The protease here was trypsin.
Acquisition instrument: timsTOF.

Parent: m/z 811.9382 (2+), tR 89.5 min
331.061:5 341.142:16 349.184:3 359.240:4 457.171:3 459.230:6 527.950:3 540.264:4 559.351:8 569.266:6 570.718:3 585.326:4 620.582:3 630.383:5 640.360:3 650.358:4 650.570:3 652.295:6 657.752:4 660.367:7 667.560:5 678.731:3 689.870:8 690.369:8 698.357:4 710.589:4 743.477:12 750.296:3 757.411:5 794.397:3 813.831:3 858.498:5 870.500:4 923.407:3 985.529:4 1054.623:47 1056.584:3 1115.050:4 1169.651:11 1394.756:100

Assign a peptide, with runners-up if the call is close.
1. DLPQDPVDLASLALR | high, 99%

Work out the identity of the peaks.
341.14 (PQD internal), 359.24 (y(3)), 559.35 (y(5)), 569.27 (b(5)), 585.33 (y(11)++), 630.38 (y(6)), 640.36 (y(12)-H2O++), 652.30 (PQDPVD internal), 743.48 (y(7)), 858.50 (y(8)), 1054.62 (y(10)), 1169.65 (y(11)), 1394.76 (y(13))

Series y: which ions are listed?
y3, y5, y6, y7, y8, y10, y11 and y13.

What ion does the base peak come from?
The ion at m/z 1394.756 is y(13), corresponding to the last 13 residues (PQDPVDLASLALR), charge 1+.

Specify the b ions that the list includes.
b5.

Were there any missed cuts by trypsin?
Zero missed sites.